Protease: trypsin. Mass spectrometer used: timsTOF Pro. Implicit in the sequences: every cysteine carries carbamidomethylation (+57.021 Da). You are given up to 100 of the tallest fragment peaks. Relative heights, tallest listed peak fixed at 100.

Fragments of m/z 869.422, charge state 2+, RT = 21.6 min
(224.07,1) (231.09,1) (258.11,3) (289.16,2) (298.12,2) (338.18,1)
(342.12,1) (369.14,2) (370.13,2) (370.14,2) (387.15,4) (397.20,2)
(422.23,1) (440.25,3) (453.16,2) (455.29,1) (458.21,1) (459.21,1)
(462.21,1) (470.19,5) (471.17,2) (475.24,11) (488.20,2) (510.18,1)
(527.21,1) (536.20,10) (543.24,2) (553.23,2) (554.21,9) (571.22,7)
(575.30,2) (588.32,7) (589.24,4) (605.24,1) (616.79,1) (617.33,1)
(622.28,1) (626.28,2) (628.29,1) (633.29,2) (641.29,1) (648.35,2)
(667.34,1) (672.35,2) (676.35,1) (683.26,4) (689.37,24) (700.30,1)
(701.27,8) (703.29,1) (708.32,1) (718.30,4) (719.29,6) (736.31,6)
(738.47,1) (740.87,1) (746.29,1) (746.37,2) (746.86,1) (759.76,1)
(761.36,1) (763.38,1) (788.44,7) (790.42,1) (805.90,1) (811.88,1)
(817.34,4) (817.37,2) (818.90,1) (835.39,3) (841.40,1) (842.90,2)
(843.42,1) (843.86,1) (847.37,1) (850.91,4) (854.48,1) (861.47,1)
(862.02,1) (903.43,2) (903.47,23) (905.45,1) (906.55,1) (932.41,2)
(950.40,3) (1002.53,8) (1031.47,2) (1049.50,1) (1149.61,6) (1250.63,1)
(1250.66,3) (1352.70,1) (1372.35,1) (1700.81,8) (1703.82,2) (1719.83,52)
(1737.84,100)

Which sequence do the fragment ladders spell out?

The precursor at m/z 869.422 with charge 2+ has a neutral mass of 1736.829 Da.

Take water plus a proton (19.018) as the start and read the y series from the C-terminus:
y2 289.16: +270.14 = a gap that may be N + R (this step gives no order)
y3 475.24: +186.08 = W
y4 588.32: +113.08 = L/I
y5 689.37: +101.05 = T
y6 788.44: +99.07 = V
y7 903.47: +115.03 = D
y8 1002.53: +99.06 = V
y9 1149.61: +147.08 = F
y10 1250.66: +101.05 = T
Last y ion to whole peptide (MH+): 487.18 = a gap, left open

b series, reading in from the N-terminus, initial value a proton (1.007):
b2 258.11: +257.10 = a gap that may be A + W, or C(+57.02) + P, or E + Q (this step gives no order)
b3 387.15: +129.04 = E
b4 488.20: +101.05 = T
b5 589.24: +101.04 = T
b6 736.31: +147.07 = F
b7 835.39: +99.08 = V
b8 950.40: +115.01 = D

Result: {257.10}ETTFVDVTLW{270.14}, incomplete where a mass is shown. Leu and Ile weigh the same, so both are written L.

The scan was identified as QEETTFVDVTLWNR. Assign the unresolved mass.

- QE: calculated 257.101, observed 257.10
- NR: calculated 270.144, observed 270.14
The peptide's calculated mass is 1736.837 Da.

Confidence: 99%
Interpreted peaks: [(289.16, "y2"), (475.24, "y3"), (588.32, "y4"), (689.37, "y5"), (788.44, "y6"), (903.47, "y7"), (1002.53, "y8"), (1149.61, "y9"), (575.30, "y9^2"), (1250.66, "y10"), (676.35, "y11^2"), (740.87, "y12^2"), (258.11, "b2"), (387.15, "b3"), (488.20, "b4"), (589.24, "b5"), (736.31, "b6"), (835.39, "b7"), (950.40, "b8"), (458.21, "y3-NH3"), (672.35, "y5-NH3"), (667.34, "y11-H2O^2"), (369.14, "b3-H2O"), (370.13, "b3-NH3"), (470.19, "b4-H2O"), (471.17, "b4-NH3"), (571.22, "b5-H2O"), (718.30, "b6-H2O"), (719.29, "b6-NH3"), (817.37, "b7-H2O"), (932.41, "b8-H2O"), (1031.47, "b9-H2O"), (708.32, "a6"), (1737.84, "parent")]